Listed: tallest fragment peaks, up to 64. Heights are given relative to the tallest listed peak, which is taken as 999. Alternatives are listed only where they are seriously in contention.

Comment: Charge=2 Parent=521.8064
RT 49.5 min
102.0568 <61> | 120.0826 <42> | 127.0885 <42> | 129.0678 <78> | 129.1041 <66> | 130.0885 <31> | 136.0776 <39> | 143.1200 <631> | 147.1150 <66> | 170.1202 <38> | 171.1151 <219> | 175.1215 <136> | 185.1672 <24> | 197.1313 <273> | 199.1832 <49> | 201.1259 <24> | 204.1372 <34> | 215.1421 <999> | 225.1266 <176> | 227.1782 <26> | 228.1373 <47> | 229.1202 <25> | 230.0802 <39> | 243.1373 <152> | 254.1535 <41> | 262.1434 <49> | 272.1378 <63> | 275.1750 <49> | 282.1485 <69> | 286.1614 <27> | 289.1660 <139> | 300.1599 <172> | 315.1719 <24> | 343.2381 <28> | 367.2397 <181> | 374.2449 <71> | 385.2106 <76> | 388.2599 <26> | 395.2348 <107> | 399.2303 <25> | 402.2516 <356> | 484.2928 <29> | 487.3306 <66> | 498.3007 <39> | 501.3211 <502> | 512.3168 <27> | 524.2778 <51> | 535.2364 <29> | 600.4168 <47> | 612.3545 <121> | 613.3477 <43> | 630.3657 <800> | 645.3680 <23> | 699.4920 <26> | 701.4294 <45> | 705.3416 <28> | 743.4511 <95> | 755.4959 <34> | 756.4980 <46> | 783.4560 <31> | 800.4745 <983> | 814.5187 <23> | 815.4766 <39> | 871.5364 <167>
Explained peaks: y1 +R = 175.1215, y2 +N = 289.1660, y3 +L = 402.2516, y4 +V = 501.3211, y5 +E = 630.3657, y6 +L = 743.4511, y7 +G = 800.4745, b2 +EI = 243.1373, b3 +G = 300.1599, y2-NH3 = 272.1378, y4-NH3 = 484.2928, y5-H2O = 612.3545, b2-H2O = 225.1266, b3-H2O = 282.1485, b4-H2O = 395.2348, b5-H2O = 524.2778, a1 = 102.0568, a2 = 215.1421, internal-IG-CO = 143.1200, internal-IG = 171.1151, internal-EV-CO = 201.1259, internal-LN = 228.1373, internal-EV = 229.1202, internal-GLEV = 399.2303
Peptide call: EIGLEVLNR, confident, 99%
Precursor error: +15.7 ppm
Order not fixed by the main ion series: E1-I2

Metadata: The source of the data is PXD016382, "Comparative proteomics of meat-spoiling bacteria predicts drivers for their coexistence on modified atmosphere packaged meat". Experimental condition: material: bacterial cells; medium: meat simulation medium; time: exponential growth phase. The protein sample was treated with trypsin for digestion. Run on Q Exactive HF-X, fragmented with HCD.